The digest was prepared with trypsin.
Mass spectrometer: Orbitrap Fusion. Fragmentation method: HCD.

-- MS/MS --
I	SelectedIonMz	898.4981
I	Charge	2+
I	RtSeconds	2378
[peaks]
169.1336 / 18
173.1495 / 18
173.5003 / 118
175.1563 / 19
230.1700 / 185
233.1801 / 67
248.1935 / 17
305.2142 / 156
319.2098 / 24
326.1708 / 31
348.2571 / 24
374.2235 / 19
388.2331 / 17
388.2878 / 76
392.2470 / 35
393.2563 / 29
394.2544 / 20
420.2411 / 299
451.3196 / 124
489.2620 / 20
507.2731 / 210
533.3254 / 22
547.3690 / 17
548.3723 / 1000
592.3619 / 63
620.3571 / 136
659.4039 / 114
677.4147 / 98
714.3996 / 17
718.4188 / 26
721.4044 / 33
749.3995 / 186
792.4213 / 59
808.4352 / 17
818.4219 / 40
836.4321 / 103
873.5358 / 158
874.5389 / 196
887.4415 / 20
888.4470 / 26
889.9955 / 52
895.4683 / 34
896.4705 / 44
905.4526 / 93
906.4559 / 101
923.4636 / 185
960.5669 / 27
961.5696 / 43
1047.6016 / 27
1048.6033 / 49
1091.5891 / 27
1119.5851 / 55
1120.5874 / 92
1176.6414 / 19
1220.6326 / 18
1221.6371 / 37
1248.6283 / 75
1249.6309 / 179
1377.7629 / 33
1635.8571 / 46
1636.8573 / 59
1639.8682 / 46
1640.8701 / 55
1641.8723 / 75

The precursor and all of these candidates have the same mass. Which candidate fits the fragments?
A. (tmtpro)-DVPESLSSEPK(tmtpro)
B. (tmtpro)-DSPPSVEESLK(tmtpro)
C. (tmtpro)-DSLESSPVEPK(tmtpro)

The answer is C, (tmtpro)-DSLESSPVEPK(tmtpro). Compare the matched b and y ions: 6 for A, 3 for B and 15 for C.

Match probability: 0.99
Assigned peaks:
  451.3196 y1 +K(tmtpro)
  548.3723 y2 +P
  677.4147 y3 +E
  873.5358 y5 +PV
  960.5669 y6 +S
  1047.6016 y7 +S
  1176.6414 y8 +E
  420.2411 b1 +(tmtpro)-D
  507.2731 b2 +S
  620.3571 b3 +L
  749.3995 b4 +E
  836.4321 b5 +S
  923.4636 b6 +S
  1119.5851 b8 +PV
  1248.6283 b9 +E
  659.4039 y3-H2O
  489.2620 b2-H2O
  818.4219 b5-H2O
  905.4526 b6-H2O
  392.2470 a1
  592.3619 a3
  721.4044 a4
  808.4352 a5
  895.4683 a6
  1091.5891 a8
  1220.6326 a9
  326.1708 PVE internal
  305.2142 cleaved tag
  906.4559 b6-H2O isotope